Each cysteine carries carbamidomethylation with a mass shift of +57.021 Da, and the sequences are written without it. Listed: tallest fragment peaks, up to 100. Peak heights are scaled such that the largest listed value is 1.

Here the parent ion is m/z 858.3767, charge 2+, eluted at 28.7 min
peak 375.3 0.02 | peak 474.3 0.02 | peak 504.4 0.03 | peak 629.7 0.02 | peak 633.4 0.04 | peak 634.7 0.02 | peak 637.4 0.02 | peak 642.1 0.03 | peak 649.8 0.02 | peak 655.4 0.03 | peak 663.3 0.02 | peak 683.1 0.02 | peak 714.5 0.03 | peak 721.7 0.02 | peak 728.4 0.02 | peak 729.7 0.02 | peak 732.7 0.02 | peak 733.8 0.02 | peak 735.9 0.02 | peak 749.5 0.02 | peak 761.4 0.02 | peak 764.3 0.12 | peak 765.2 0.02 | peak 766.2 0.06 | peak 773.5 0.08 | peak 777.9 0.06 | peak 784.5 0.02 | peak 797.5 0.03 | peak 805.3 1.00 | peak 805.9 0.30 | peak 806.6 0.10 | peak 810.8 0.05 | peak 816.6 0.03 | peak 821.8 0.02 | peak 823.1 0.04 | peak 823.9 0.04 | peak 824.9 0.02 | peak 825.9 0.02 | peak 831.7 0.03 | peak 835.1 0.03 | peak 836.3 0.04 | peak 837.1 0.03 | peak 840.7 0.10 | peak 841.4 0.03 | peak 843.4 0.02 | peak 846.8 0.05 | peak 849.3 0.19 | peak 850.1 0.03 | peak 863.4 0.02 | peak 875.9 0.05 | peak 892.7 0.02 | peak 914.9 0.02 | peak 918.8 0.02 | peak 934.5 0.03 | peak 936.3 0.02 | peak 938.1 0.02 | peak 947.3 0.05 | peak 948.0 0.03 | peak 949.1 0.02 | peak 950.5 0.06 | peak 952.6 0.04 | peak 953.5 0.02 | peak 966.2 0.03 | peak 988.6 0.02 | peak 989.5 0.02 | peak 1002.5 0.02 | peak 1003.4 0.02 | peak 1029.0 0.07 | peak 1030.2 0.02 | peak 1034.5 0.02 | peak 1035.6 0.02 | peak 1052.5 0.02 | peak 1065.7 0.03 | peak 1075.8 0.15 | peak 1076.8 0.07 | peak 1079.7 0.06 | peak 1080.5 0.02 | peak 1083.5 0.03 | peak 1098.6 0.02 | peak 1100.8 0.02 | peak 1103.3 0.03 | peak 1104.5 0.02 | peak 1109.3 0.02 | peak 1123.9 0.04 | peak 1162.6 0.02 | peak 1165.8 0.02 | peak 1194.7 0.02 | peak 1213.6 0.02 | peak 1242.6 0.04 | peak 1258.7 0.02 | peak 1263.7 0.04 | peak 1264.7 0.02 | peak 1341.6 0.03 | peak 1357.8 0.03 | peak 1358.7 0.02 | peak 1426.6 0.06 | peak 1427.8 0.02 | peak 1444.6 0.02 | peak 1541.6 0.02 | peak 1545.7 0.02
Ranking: {"AVTSDYESVMEEAER": "99%"}
PTMs: none | Formula: C70H110N18O30S | Precursor mass error: +1.9 ppm | Matched intensity: 20% | Cleavages seen: 8 of 14 | Neutral mass: 1714.739 Da
Annotated peaks: 375.3 -> y(3); 504.4 -> y(4); 633.4 -> y(5); 764.3 -> y(6); 765.2 -> y(6) 13C; 773.5 -> y(13)²⁺; 849.3 -> parent-H2O²⁺; 934.5 -> b(9)-H2O; 950.5 -> y(8); 952.6 -> b(9); 953.5 -> b(9) 13C; 1079.7 -> y(9); 1080.5 -> y(9) 13C; 1083.5 -> b(10); 1242.6 -> y(10); 1341.6 -> b(12); 1426.6 -> y(12)-H2O; 1427.8 -> y(12)-H2O 13C

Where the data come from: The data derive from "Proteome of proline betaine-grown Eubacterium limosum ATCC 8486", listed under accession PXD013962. Sampled organism(s): Eubacterium limosum. Experimental condition: strain: ATCC 8486; material: cells; medium: defined medium with 50 mM proline betaine; treatment: growth substrate proline betaine. For digestion, trypsin was used. The measurements were made on Orbitrap Fusion. Fragments were measured at unit resolution, so match them within 0.5 m/z.